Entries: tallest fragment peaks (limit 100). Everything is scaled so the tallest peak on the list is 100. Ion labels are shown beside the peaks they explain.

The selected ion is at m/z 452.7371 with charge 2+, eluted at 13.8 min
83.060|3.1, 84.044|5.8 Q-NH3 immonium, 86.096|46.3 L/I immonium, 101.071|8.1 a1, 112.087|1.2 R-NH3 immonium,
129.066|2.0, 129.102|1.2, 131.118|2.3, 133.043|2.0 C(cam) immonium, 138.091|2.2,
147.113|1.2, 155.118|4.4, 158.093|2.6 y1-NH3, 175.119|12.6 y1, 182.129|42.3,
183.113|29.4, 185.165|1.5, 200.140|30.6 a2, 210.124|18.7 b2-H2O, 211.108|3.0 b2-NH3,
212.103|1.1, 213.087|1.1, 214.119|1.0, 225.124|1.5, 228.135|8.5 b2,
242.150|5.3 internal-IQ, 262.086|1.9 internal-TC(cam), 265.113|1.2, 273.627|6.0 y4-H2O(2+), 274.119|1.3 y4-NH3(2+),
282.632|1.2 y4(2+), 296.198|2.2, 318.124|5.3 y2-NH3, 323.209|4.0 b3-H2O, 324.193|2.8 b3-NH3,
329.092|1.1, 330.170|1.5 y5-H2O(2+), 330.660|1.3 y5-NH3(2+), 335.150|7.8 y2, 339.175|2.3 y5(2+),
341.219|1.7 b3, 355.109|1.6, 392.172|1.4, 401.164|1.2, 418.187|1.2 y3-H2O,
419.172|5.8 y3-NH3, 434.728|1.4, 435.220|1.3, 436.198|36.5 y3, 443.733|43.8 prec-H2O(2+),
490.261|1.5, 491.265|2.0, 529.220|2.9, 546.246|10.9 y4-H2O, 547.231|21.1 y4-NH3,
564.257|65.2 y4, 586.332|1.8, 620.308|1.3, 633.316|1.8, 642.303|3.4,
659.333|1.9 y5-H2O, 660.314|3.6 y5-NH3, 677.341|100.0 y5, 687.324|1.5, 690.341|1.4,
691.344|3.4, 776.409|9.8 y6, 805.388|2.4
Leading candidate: QVIQTC(cam)R
Probability: 99%
Calculated monoisotopic mass: 903.4596 Da | Precursor error: +0.0 ppm | Explained intensity: 79% | Bonds covered: 6 of 6 | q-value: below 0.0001 | Precursor neutral mass: 903.460 Da | Residues whose order the peaks leave open: none

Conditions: Organism of origin: Toxoplasma gondii ME49. Sample conditions: strain: ME49; extract: in-gel tryptic digest. Peptides were generated by digestion with trypsin. The instrument used was Orbitrap Eclipse.